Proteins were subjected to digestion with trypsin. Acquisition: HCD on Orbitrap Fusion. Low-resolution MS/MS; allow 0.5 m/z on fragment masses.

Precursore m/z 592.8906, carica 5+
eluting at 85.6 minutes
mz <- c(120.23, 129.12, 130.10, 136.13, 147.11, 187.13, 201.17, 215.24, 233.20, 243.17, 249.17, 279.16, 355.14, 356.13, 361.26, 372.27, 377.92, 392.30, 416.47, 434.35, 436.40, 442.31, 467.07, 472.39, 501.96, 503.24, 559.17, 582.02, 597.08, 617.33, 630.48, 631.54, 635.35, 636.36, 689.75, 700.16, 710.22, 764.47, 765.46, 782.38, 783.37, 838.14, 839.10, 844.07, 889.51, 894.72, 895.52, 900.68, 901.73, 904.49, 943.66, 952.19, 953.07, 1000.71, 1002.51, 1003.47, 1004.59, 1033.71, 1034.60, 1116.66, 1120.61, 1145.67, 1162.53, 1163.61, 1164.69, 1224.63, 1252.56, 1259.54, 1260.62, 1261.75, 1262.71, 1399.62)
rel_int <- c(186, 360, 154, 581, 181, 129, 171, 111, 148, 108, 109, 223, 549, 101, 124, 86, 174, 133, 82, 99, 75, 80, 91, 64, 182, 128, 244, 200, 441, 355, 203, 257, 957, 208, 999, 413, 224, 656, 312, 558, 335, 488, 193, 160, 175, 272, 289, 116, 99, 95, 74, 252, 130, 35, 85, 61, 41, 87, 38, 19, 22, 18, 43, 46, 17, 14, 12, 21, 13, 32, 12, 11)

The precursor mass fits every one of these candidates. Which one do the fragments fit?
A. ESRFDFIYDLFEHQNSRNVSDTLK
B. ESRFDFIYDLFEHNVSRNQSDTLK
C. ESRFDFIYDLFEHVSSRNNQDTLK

C (ESRFDFIYDLFEHVSSRNNQDTLK). Matched fragment ions of the b and y series: 20 for A, 21 for B and 25 for C.

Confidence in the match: 0.99
Annotation: 147.11 y1; 361.26 y3; 1162.53 y10; 582.02 y10(2+); 1261.75 y11; 631.54 y11(2+); 700.16 y12(2+); 467.07 y12(3+); 764.47 y13(2+); 838.14 y14(2+); 559.17 y14(3+); 894.72 y15(2+); 597.08 y15(3+); 952.19 y16(2+); 1033.71 y17(2+); 689.75 y17(3+); 1163.61 y19(2+); 187.13 b3(2+); 635.35 b5; 782.38 b6; 895.52 b7; 129.12 y1-H2O; 243.17 y2-NH3; 355.14 b3-H2O; 503.24 b4-NH3; 617.33 b5-H2O; 120.23 Imm-F; 136.13 Imm-Y; 356.13 b3-H2O 13C; 636.36 b5 13C; 783.37 b6 13C; 1262.71 y11 13C